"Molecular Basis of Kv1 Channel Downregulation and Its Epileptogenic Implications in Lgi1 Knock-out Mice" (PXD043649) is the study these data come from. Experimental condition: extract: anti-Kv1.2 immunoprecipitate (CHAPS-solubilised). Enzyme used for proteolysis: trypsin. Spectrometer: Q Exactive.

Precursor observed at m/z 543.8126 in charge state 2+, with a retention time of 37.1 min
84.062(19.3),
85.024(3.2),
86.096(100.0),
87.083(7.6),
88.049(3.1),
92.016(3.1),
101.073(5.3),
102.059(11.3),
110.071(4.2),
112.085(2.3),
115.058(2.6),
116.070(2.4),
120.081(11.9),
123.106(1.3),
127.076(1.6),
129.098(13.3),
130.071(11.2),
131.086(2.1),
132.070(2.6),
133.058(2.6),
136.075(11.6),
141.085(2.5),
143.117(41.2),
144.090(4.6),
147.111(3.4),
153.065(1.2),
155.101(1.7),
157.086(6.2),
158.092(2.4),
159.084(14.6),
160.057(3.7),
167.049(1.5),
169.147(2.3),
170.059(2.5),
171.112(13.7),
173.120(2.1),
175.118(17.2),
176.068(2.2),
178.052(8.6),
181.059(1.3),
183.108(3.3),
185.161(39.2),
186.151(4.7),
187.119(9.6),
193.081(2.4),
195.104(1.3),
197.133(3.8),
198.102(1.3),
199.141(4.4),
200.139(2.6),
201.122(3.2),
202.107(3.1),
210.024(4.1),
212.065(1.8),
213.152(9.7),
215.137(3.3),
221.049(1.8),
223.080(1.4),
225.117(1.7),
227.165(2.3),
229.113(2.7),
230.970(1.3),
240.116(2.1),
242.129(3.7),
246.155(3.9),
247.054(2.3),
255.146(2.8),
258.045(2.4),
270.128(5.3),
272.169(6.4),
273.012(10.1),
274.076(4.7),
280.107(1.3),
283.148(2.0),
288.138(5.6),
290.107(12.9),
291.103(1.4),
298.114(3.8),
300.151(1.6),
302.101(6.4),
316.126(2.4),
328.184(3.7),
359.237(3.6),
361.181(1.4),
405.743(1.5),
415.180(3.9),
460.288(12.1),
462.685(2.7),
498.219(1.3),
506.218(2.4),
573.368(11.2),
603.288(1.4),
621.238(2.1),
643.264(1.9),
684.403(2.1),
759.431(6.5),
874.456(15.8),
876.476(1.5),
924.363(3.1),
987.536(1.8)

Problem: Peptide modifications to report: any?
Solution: Yes, the peptide bears carbamidomethylation on E4.

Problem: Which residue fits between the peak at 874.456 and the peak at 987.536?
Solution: The residue matching the gap of 113.080 is leucine or isoleucine (L/I), residue mass 113.084.

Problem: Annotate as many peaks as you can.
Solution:
86.096	immonium L/I
112.085	immonium R-NH3
158.092	y1-NH3
175.118	y1
185.161	a2
246.155	y2
328.184	b3
359.237	y3
415.180	internal LDE[Carbamidomethyl]
460.288	y4
573.368	y5
759.431	y6
874.456	y7
987.536	y8

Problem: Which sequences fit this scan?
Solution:
1. VLDE[Carbamidomethyl]LTLAR (confidence 90%)

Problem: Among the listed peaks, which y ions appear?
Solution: y1, y2, y3, y4, y5, y6, y7 and y8.

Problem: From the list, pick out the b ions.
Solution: b3.

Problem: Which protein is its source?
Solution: Keratin, type I cytoskeletal 14 (Krt14, Q61781), residues 230 to 238 (not unique: other genes encoding it, 7).